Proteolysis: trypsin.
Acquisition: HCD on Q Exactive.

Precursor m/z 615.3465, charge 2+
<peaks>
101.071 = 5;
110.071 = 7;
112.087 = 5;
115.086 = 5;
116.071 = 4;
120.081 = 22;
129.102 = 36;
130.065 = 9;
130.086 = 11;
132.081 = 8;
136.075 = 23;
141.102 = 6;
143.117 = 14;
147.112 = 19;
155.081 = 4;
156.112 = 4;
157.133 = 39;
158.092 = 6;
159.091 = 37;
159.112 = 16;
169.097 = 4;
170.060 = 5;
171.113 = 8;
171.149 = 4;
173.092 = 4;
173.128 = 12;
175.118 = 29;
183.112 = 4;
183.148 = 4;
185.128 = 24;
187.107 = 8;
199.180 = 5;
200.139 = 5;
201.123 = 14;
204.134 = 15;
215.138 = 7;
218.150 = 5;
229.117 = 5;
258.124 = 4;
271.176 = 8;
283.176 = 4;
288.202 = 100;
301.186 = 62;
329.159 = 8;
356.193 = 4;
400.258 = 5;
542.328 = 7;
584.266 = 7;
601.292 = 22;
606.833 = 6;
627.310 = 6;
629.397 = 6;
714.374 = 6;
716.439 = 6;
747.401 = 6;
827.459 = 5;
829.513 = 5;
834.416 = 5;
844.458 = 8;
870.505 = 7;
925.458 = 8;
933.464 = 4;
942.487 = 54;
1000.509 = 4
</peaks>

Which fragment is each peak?
288.202 (y2), 942.487 (b8), 175.118 (y1), 601.292 (b5), 925.458 (b8-17), 271.176 (y2-17), 584.266 (b5-17), 714.374 (b6), 629.397 (y5), 606.833 (p-17(2+)), 158.092 (y1-17), 827.459 (b7), 112.087 (immonium R-17)

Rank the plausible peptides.
RSEIDLLDIR, probability 99%